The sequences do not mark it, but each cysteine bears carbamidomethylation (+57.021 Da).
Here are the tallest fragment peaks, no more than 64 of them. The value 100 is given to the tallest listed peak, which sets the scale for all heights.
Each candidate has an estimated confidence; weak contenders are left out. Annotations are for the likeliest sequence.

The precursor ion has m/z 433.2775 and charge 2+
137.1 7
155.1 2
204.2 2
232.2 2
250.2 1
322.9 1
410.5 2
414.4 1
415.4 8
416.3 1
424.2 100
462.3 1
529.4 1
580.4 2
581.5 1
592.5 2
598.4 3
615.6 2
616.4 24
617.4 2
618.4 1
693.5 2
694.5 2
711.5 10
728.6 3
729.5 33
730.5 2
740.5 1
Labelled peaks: 137.1 -> y1-H2O, 155.1 -> y1, 415.4 -> y3, 416.3 -> y3 iso1, 424.2 -> parent-H2O++, 580.4 -> b5-H2O, 616.4 -> y5, 617.4 -> y5 iso1, 693.5 -> b6-H2O, 711.5 -> b6, 729.5 -> y6, 730.5 -> y6 iso1
Possible identities:
1. K(+8)LSNFLK(+8) - 0.99
PTMs: a heavy SILAC label on K1 and a heavy SILAC label on K7 | Calculated mass: 864.5404 Da | Error: +0.1 ppm | Matched intensity: 88% | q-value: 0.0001 | Protein's organism: Staphylococcus aureus

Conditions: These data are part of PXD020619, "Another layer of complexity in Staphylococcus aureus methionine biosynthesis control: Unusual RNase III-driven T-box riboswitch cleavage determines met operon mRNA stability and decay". Source species: Staphylococcus aureus subsp. aureus str. Newman. Conditions of this sample: strain: Newman; material: cells; medium: chemically defined medium without methionine; treatment: methionine addition after methionine deprivation; dose: 10 mM methionine. Digestion was done with trypsin. Fragment masses are of low resolution, good to about 0.5 m/z.